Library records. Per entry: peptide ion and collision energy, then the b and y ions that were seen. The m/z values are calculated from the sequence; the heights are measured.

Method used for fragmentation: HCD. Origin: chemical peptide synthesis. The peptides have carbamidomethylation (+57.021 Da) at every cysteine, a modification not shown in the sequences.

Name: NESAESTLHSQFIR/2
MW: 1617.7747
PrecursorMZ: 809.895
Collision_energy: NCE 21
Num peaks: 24
175.119 25 y1
244.093 24 b2
288.203 9 y2
435.271 7 y3
531.205 22 b5
563.330 12 y4
609.317 10 y10++
644.836 16 y11++
650.362 53 y5
688.352 100 y12++
719.284 7 b7
752.873 17 y13++
787.421 77 y6
832.368 9 b8
900.505 27 y7
969.427 39 b9
1001.553 27 y8
1056.459 6 b10
1088.585 48 y9
1184.518 11 b11
1217.627 25 y10
1288.664 15 y11
1375.696 14 y12
1444.670 21 b13

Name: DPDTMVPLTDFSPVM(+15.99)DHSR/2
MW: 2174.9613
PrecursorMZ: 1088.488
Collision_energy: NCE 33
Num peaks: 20
175.119 6 y1
213.087 26 b2
262.151 6 y2
328.114 23 b3
399.210 59 y3
429.162 78 b4
560.202 100 b5
654.288 2 y11++
659.271 93 b6
661.272 10 y5
759.356 32 y13++
808.891 8 y14++
857.393 28 y7
944.425 15 y8
1091.494 24 y9
1206.521 13 y10
1307.568 16 y11
1420.653 5 y12
1517.705 91 y13
1616.774 5 y14

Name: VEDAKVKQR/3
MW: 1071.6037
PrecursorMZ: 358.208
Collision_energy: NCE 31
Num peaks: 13
175.119 28 y1
229.118 13 b2
265.674 3 y4++
303.178 21 y2
329.722 36 y5++
365.240 85 y6++
422.754 75 y7++
431.272 74 y3
487.275 79 y8++
530.341 100 y4
543.277 5 b5
658.436 23 y5
729.473 13 y6

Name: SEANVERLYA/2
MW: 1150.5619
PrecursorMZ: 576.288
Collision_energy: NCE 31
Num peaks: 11
217.082 76 b2
253.118 19 y2
288.119 13 b3
393.691 9 b7++
522.303 17 y4
651.346 63 y5
750.414 39 y6
786.374 14 b7
864.457 63 y7
899.458 29 b8
935.495 100 y8

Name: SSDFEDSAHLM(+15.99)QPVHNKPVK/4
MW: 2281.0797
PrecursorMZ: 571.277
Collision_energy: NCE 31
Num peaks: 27
147.113 41 y1
175.071 97 b2
246.181 3 y2
290.098 41 b3
343.234 37 y3
361.719 14 y6++
437.167 3 b4
459.780 19 y8++
471.329 6 y4
481.934 3 y12+++
534.624 19 y14+++
572.966 43 y15+++
585.372 15 y5
597.327 14 y10++
615.981 60 y16+++
653.869 22 y11++
665.004 100 y17+++
703.346 76 y18+++
712.665 12 b19+++
722.431 90 y6
732.357 21 y19+++
757.917 15 y13++
801.433 38 y14++
858.946 69 y15++
918.552 36 y8
923.467 62 y16++
1193.646 3 y10

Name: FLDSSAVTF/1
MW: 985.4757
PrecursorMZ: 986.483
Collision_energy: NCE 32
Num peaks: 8
261.160 56 b2
267.134 39 y2
376.187 100 b3
463.219 23 b4
550.251 14 b5
621.288 50 b6
720.356 11 b7
821.404 7 b8

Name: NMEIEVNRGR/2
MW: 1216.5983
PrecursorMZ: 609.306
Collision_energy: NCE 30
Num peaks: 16
175.119 49 y1
232.140 10 y2
246.091 87 b2
301.180 38 y5++
375.133 82 b3
422.243 100 y7++
486.765 26 y8++
488.217 10 b4
502.284 8 y4
552.285 31 y9++
617.260 10 b5
730.395 26 y6
843.480 23 y7
972.522 23 y8
986.472 8 b8
1043.494 10 b9